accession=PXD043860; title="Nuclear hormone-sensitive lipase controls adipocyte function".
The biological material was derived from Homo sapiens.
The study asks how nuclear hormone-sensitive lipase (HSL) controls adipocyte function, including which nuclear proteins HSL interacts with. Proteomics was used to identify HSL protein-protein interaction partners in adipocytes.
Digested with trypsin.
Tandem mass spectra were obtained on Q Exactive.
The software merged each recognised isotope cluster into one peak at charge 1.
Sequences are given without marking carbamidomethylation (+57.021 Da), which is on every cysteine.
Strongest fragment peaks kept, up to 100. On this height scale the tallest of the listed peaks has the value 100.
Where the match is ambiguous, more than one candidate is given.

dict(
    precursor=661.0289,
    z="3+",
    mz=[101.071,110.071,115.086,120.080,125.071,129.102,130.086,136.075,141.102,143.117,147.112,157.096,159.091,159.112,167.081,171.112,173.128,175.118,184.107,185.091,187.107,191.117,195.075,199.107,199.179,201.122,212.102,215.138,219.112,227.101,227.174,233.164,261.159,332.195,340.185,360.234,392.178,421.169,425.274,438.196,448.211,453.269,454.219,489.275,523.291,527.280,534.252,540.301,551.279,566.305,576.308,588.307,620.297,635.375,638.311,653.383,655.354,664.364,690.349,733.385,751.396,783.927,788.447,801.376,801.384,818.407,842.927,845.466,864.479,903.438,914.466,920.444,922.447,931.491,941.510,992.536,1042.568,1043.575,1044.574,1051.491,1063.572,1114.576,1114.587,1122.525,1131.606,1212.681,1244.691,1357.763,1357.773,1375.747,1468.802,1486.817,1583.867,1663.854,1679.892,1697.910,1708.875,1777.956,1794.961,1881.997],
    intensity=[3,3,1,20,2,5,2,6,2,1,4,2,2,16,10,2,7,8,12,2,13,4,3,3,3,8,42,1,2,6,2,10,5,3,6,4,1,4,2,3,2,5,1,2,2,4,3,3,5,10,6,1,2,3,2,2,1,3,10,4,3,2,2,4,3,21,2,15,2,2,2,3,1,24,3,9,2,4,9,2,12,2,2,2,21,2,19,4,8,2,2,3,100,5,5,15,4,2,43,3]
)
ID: VSPNPELLSLLQNSEGKR - 99%
Elemental formula: C85H145N25O29
Intensity explained: 71%
Bonds covered: 16 of 17
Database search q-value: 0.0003
Order taken from the database: G16-K17
Labelled peaks: 1583.87 (y14); 1794.96 (y16); 212.10 (int PN); 931.49 (y8); 1131.61 (y10); 818.41 (y7); 1244.69 (y11); 159.11 (a2); 1697.91 (y15); 187.11 (b2); 184.11 (int PN-28); 566.31 (y10^2+); 167.08 (int SP-18); 690.35 (y6); 1044.57 (y9); 175.12 (y1); 1357.77 (y12); 201.12 (int LS); 173.13 (int LS-28); 576.31 (y5); 227.10 (int PE); 340.19 (int PEL); 453.27 (int PELL); 551.28 (int PNPEL); 1679.89 (y15-18); 360.23 (y3); 1486.82 (y13); 438.20 (int PNPE); 1882.00 (y17); 664.36 (int PNPELL); 199.18 (int LL-28); 101.07 (immonium Q); 199.11 (int PE-28); 801.38 (y7-17); 540.30 (int PELLS); 914.47 (y8-17); 185.09 (int SP); 489.28 (y4); 157.10 (int SP-28); 1114.59 (y10-17); 783.93 (y14-17^2+); 653.38 (int PELLSL); 1468.80 (y13-18); 227.17 (int LL); 655.35 (parent-17^3+)